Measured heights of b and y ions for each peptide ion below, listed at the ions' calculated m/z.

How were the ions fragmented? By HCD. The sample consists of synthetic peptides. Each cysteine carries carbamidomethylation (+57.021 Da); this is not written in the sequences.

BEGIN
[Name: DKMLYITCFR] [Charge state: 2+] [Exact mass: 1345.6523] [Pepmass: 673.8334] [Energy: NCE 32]
|| mz || I || Annotation ||
|| 175.119 || 70 || y1 ||
|| 244.129 || 290 || b2 ||
|| 322.187 || 30 || y2 ||
|| 375.170 || 310 || b3 ||
|| 482.218 || 70 || y3 ||
|| 488.254 || 170 || b4 ||
|| 583.266 || 320 || y4 ||
|| 616.320 || 50 || y9 2+ ||
|| 651.317 || 60 || b5 ||
|| 696.350 || 460 || y5 ||
|| 764.401 || 30 || b6 ||
|| 859.413 || 999 || y6 ||
|| 972.497 || 799 || y7 ||
|| 1103.538 || 629 || y8 ||
END

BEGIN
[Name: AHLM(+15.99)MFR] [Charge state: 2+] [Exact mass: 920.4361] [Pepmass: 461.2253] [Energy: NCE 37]
|| mz || I || Annotation ||
|| 175.119 || 312 || y1 ||
|| 209.103 || 999 || b2 ||
|| 322.187 || 162 || y2 ||
|| 425.707 || 75 || y6 2+ ||
|| 453.228 || 125 || y3 ||
|| 469.223 || 25 || b4 ||
|| 600.263 || 100 || y4 ||
|| 713.347 || 150 || y5 ||
END

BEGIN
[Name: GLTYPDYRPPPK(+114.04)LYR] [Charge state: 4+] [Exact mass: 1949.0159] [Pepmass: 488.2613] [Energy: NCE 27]
|| mz || I || Annotation ||
|| 171.113 || 130 || b2 ||
|| 175.119 || 30 || y1 ||
|| 272.160 || 60 || b3 ||
|| 338.182 || 110 || y2 ||
|| 435.247 || 40 || y9 3+ ||
|| 444.259 || 10 || y6 2+ ||
|| 451.266 || 160 || y3 ||
|| 492.785 || 60 || y7 2+ ||
|| 505.940 || 789 || y11 3+ ||
|| 560.295 || 110 || y12 3+ ||
|| 570.835 || 20 || y8 2+ ||
|| 629.317 || 50 || b11 2+ ||
|| 652.367 || 280 || y9 2+ ||
|| 693.404 || 30 || y4 ||
|| 709.881 || 150 || y10 2+ ||
|| 750.386 || 10 || b12 2+ ||
|| 758.407 || 999 || y11 2+ ||
|| 984.562 || 20 || y7 ||
END

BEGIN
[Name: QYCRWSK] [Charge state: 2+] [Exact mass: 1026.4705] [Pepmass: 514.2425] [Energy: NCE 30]
|| mz || I || Annotation ||
|| 147.113 || 719 || y1 ||
|| 234.145 || 400 || y2 ||
|| 292.129 || 60 || b2 ||
|| 368.682 || 120 || y5 2+ ||
|| 420.224 || 180 || y3 ||
|| 441.190 || 899 || b6 2+ ||
|| 450.213 || 310 || y6 2+ ||
|| 576.325 || 200 || y4 ||
|| 608.261 || 220 || b4 ||
|| 736.356 || 999 || y5 ||
|| 794.340 || 80 || b5 ||
|| 881.372 || 340 || b6 ||
|| 899.419 || 390 || y6 ||
END

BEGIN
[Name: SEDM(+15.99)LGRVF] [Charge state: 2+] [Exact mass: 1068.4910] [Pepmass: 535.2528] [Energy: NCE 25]
|| mz || I || Annotation ||
|| 166.086 || 290 || y1 ||
|| 217.082 || 549 || b2 ||
|| 265.155 || 180 || y2 ||
|| 332.109 || 270 || b3 ||
|| 369.702 || 60 || y6 2+ ||
|| 403.179 || 310 || b7 2+ ||
|| 421.256 || 110 || y3 ||
|| 427.215 || 400 || y7 2+ ||
|| 452.713 || 220 || b8 2+ ||
|| 478.277 || 999 || y4 ||
|| 479.144 || 260 || b4 ||
|| 491.737 || 50 || y8 2+ ||
|| 591.361 || 579 || y5 ||
|| 592.228 || 140 || b5 ||
|| 649.250 || 20 || b6 ||
|| 738.397 || 290 || y6 ||
|| 805.351 || 300 || b7 ||
|| 853.424 || 969 || y7 ||
|| 904.419 || 230 || b8 ||
|| 982.466 || 10 || y8 ||
END

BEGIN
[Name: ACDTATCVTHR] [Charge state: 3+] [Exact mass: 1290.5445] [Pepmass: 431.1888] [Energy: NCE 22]
|| mz || I || Annotation ||
|| 175.119 || 40 || y1 ||
|| 207.116 || 20 || y3 2+ ||
|| 232.075 || 230 || b2 ||
|| 312.178 || 50 || y2 ||
|| 336.666 || 50 || y5 2+ ||
|| 347.102 || 30 || b3 ||
|| 387.190 || 100 || y6 2+ ||
|| 413.226 || 180 || y3 ||
|| 422.708 || 60 || y7 2+ ||
|| 448.150 || 20 || b4 ||
|| 473.232 || 190 || y8 2+ ||
|| 512.294 || 110 || y4 ||
|| 530.746 || 999 || y9 2+ ||
|| 610.761 || 340 || y10 2+ ||
|| 672.325 || 140 || y5 ||
|| 773.372 || 90 || y6 ||
|| 844.409 || 70 || y7 ||
|| 945.457 || 20 || y8 ||
END